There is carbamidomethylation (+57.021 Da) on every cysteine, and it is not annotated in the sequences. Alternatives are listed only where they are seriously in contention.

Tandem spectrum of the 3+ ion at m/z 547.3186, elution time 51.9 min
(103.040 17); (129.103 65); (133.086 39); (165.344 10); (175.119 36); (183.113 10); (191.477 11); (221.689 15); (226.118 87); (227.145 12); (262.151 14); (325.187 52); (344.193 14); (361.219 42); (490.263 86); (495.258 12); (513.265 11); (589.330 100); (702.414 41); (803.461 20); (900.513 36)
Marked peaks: y1+ +R 175.119, y2+ +S 262.151, y3+ +V 361.219, y4+ +E 490.263, y5+ +V 589.330, y6+ +L 702.414, y7+ +T 803.461, y8+ +P 900.513, b4++ 227.145, y3-NH3+ 344.193, int. PQ 226.118, int. VPQ 325.187, int. PQVST 513.265
Candidate: KVPQVSTPTLVEVSR [99%]
PTMs: none
Theoretical neutral mass: 1638.9305 Da
Precursor error: +2.1 ppm
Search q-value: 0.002
Measured neutral mass: 1638.934 Da

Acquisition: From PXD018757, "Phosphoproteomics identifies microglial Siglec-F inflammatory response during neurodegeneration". Sample from Mus musculus. The sample: method: TMT labelled, phosphopeptide enrichment, LC-MS/MS. Cleaved with trypsin. Dissociation method: HCD.